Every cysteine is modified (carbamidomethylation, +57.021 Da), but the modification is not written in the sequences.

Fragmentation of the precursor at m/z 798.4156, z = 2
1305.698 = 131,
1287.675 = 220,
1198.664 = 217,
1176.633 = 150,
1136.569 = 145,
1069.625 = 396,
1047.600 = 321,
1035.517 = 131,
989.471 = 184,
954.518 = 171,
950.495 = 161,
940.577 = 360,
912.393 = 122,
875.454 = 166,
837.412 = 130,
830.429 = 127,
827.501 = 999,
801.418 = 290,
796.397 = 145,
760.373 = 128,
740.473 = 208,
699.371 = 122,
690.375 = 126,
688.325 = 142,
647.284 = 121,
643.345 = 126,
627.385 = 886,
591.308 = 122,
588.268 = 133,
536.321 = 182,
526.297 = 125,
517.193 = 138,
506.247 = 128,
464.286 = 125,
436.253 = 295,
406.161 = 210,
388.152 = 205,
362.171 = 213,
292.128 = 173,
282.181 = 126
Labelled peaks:
- 464.286: y4
- 1047.600: y9
- 1176.633: y10
- 292.128: b2
- 1287.675: y11-NH3
Candidate: YQQEGINWLGFLK [90%]
Mods: none
Elemental formula: C76H110N18O20
Calculated mass: 1594.8144 Da
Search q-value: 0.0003
Precursor neutral mass: 1594.817 Da
Order taken from the database: Y1-Q2, G5-L9, G10-K13

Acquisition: Taxonomy: Arabidopsis thaliana. GS-tagged KNL2 was affinity-purified on IgG magnetic beads from PSB-D cell extracts, separated by SDS-PAGE, and the gel lanes were sliced and digested in-gel with trypsin. Peptides were run on a C18 nanoLC coupled to a maXis plus UHR-QTOF with DDA and CID. Experimental condition: extract: IgG bead affinity purification, in-gel tryptic digest. Proteins were subjected to digestion with trypsin. Tandem mass spectra were obtained on maXis.